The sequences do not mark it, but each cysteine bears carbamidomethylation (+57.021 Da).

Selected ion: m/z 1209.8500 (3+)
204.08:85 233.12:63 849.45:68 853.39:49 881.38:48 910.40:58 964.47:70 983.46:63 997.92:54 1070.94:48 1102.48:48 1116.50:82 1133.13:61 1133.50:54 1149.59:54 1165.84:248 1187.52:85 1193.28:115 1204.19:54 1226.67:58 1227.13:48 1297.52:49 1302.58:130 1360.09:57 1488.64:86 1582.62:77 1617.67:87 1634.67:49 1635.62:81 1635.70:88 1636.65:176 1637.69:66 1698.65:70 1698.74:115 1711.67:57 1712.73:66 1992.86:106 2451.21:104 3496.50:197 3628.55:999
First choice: LGLSIDDDATDADADM(ox)PALEADVEEEGSKM(ox)EEVD
Probability correct: 90%
Not ruled out: none found
Modifications: oxidation on M16 and oxidation on M30
Bonds covered: 9 of 33
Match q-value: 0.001
What each peak is:
204.08 85 none
233.12 63 y2
849.45 68 none
853.39 49 none
881.38 48 none
910.40 58 y8
964.47 70 none
983.46 63 b10-H2O
997.92 54 none
1070.94 48 none
1102.48 48 none
1116.50 82 b11
1133.13 61 none
1133.50 54 none
1149.59 54 none
1165.84 248 none
1187.52 85 none
1193.28 115 none
1204.19 54 precursor-NH3^3+
1226.67 58 none
1227.13 48 none
1297.52 49 y11
1302.58 130 b13
1360.09 57 none
1488.64 86 b15
1582.62 77 y14
1617.67 87 b16-H2O
1634.67 49 none
1635.62 81 none
1635.70 88 none
1636.65 176 none
1637.69 66 none
1698.65 70 none
1698.74 115 none
1711.67 57 y15
1712.73 66 none
1992.86 106 y18
2451.21 104 none
3496.50 197 none
3628.55 999 none

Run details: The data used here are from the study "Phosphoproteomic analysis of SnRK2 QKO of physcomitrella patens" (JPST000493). Conditions of this sample: organism: Physcomitrella patens. Proteolytic enzyme: trypsin. Spectra from TripleTOF 5600.